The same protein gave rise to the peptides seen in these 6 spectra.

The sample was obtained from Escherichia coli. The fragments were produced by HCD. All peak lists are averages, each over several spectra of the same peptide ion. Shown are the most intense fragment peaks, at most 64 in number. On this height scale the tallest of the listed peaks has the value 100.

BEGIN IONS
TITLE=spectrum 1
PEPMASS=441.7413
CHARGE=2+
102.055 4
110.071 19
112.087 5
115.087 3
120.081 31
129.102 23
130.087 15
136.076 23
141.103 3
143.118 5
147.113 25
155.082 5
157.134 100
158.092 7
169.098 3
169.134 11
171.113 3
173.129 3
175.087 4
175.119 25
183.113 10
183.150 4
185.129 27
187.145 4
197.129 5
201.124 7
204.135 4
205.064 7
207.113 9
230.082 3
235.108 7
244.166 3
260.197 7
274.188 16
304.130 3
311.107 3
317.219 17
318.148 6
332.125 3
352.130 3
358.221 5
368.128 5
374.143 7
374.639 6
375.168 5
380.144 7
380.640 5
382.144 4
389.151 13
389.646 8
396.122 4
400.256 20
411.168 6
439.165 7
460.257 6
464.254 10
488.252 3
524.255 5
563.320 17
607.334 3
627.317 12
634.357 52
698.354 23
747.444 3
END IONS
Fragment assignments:
y1 +K	147.113
y2 +L	260.197
y3 +G	317.219
y4 +M[Oxidation]	464.254
y5 +Y	627.317
y6 +A	698.354
b2 +AL	185.129
y1-H2O	129.102
y1-NH3	130.087
y4-CH4SO	400.256
y5-CH4SO	563.320
y6-CH4SO	634.357
y7-CH4SO	747.444
a2	157.134
int(M[Oxidation]GL)	318.148
int(YM[Oxidation]G)	368.128
int(AYM[Oxidation])	382.144
int(AYM[Oxidation]G)	439.165
immonium Y	136.076
Sequences that fit: {"ALAYM[Oxidation]GLK": "99%"}

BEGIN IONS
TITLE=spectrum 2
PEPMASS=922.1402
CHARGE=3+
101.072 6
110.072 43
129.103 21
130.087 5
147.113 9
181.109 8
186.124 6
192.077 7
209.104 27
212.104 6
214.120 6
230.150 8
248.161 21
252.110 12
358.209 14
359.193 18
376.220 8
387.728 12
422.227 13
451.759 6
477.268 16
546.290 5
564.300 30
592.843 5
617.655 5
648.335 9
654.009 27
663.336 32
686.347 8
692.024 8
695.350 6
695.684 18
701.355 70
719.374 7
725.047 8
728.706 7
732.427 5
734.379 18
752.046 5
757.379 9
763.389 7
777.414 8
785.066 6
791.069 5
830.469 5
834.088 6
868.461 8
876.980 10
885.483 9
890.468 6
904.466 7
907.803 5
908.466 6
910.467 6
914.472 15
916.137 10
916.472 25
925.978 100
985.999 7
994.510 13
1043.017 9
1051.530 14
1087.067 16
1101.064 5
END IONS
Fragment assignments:
y1 +K	147.113
y2 +T	248.161
y3 +Q	376.220
y4 +T	477.268
y5 +S	564.300
y7 +NV	777.414
y8 +H	914.472
b2 +AH	209.104
b4 +GR	422.227
b7++ +PVR	387.728
b8++ +Q	451.759
b11++ +PGK	592.843
b16++	868.461
b17++ +D	925.978
b18++ +H	994.510
b19++ +N	1051.530
b20++ +V	1101.064
y1-H2O	129.103
y1-NH3	130.087
y2-H2O	230.150
y3-H2O	358.209
y3-NH3	359.193
y5-H2O	546.290
b8-NH3	885.483
b18-NH3++	985.999
b19-NH3++	1043.017
a2	181.109
parent-H2O+++	916.137
parent-NH3+++	916.472
int(GK)	186.124
int(NV)	214.120
int(HN)	252.110
immonium Q	101.072
immonium H	110.072
Sequences that fit: {"AHGRPVRQPGKTFATMDHNVSTQTK": "99%"}

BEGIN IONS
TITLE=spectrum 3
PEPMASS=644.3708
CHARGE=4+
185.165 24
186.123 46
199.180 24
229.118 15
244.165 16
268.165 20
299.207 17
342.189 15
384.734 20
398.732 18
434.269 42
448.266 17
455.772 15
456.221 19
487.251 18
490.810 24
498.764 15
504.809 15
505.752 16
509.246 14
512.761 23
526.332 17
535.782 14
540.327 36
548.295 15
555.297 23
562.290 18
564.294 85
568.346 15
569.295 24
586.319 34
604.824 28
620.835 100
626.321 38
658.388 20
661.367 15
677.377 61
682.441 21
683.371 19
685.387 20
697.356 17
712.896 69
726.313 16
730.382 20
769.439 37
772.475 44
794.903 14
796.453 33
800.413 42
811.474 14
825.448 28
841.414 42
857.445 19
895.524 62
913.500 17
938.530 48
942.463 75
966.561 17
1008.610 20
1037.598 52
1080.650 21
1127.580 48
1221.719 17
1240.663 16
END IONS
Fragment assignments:
y7	626.321
y8 +A	697.356
y10 +GS	841.414
y11 +T	942.463
y12++ +K	535.782
y13 +G	1127.580
y13++	564.294
y14 +I	1240.663
y14++	620.835
y15++ +I	677.377
y16++ +A	712.896
y17++ +L	769.439
y26+++	811.474
b9	825.448
b10 +I	938.530
b11 +V	1037.598
b13 +LA	1221.719
b21-NH3++	966.561
int(GK)	186.123
int(DI)	229.118
int(PGI)	268.165
int(IGK)	299.207
int(PGITAK)	568.346
Sequences that fit: {"AAPGITAKDIVLAIIGKTGSAGGTGHVV": "99%"}

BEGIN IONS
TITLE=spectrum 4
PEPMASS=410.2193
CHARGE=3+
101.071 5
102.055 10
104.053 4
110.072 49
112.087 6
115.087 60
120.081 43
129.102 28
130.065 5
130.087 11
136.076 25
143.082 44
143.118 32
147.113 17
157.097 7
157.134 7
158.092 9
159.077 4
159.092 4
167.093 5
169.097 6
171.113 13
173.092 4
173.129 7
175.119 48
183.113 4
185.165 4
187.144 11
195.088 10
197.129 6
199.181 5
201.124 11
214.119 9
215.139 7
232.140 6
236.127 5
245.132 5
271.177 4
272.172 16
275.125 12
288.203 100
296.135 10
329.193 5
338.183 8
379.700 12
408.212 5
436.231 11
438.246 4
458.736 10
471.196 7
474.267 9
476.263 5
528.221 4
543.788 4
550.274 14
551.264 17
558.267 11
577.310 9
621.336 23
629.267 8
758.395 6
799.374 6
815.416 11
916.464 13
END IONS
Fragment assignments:
y1 +R	175.119
y2 +I	288.203
y4 +AD	474.267
y5 +F	621.336
y6 +H	758.395
y6++	379.700
y7 +G	815.416
y7++	408.212
y8 +T	916.464
y8++	458.736
y10++ +AV	543.788
b2 +AA	143.082
b3 +A	214.119
y1-NH3	158.092
y2-NH3	271.177
a2	115.087
int(AV-CO)	143.118
int(TG)	159.077
int(GH-CO)	167.093
int(AV)	171.113
int(VT-CO)	173.129
int(VT-H2O)	183.113
int(GH)	195.088
int(VT)	201.124
int(TGH)	296.135
int(HFAD)	471.196
immonium H	110.072
immonium R-NH3	112.087
immonium F	120.081
Sequences that fit: {"AAAVTGHFADIR": "99%"}

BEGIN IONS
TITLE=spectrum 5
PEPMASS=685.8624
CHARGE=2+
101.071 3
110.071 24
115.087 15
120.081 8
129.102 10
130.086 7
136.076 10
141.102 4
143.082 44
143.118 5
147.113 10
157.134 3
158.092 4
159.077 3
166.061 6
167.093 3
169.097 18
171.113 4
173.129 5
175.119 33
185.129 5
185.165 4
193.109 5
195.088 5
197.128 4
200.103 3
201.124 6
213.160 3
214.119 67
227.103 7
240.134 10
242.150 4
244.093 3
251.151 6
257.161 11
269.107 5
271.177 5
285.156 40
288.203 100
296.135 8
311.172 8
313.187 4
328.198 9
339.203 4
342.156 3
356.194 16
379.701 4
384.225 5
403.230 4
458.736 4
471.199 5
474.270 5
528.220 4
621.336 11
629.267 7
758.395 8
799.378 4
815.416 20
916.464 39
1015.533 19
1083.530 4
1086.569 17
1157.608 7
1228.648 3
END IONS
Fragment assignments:
y1 +R	175.119
y2 +I	288.203
y3 +D	403.230
y4 +A	474.270
y5 +F	621.336
y6 +H	758.395
y7 +G	815.416
y8 +T	916.464
y8++	458.736
y9 +V	1015.533
y10 +A	1086.569
y11 +A	1157.608
y12 +A	1228.648
b2 +AA	143.082
b3 +A	214.119
b4 +A	285.156
b5 +A	356.194
b12	1083.530
y1-NH3	158.092
y2-NH3	271.177
a2	115.087
a4	257.161
a5	328.198
int(AV-CO)	143.118
int(TG)	159.077
int(GH-CO)	167.093
int(AV)	171.113
int(VT-CO)	173.129
int(GH)	195.088
int(VT)	201.124
int(AAV)	242.150
int(TGH)	296.135
int(AAAV)	313.187
int(GHF)	342.156
int(HFAD)	471.199
immonium H	110.071
immonium F	120.081
Sequences that fit: {"AAAAAVTGHFADIR": "99%"}

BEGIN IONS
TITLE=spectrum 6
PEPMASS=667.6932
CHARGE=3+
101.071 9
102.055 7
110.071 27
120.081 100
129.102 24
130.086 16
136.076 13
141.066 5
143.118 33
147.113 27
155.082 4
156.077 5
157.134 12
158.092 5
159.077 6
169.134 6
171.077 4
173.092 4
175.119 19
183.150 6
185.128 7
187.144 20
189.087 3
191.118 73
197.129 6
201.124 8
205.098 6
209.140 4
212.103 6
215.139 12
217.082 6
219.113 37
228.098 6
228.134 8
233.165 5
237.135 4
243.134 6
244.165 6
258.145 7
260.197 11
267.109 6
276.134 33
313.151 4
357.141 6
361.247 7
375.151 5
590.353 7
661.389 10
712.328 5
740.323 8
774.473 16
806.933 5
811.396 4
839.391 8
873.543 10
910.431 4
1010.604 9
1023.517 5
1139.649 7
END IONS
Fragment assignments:
y1 +K	147.113
y2 +L	260.197
y3 +T	361.247
y5 +TQ	590.353
y6 +A	661.389
y7 +L	774.473
y8 +V	873.543
y9 +H	1010.604
y10 +E	1139.649
y15++	806.933
b2 +AF	219.113
b3 +G	276.134
y1-H2O	129.102
y1-NH3	130.086
a2	191.118
int(GT-H2O)	141.066
int(AT-H2O)	155.082
int(LA-CO)	157.134
int(GT)	159.077
int(TS-H2O)	171.077
int(AT)	173.092
int(LA)	185.128
int(TL-CO)	187.144
int(TS)	189.087
int(TL-H2O)	197.129
int(FG)	205.098
int(HV-CO)	209.140
int(TL)	215.139
int(SE)	217.082
int(GIG)	228.134
int(HV)	237.135
int(EH)	267.109
int(GTSE)	375.151
immonium Q	101.071
immonium E	102.055
immonium H	110.071
immonium F	120.081
Sequences that fit: {"AFGIGTSEVEHVLATQTLK": "99%"}

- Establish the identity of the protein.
  3-isopropylmalate dehydratase large subunit (leuC, P0A6A6).

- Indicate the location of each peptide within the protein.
  AHGRPVRQPGKTFATMDHNVSTQTK (46-70), AFGIGTSEVEHVLATQTLK (141-159), AAPGITAKDIVLAIIGKTGSAGGTGHVV (174-201), ALAYMGLK (322-329), AAAAAVTGHFADIR (450-463), AAAVTGHFADIR (452-463).

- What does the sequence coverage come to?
  94 of its 466 residues (20%).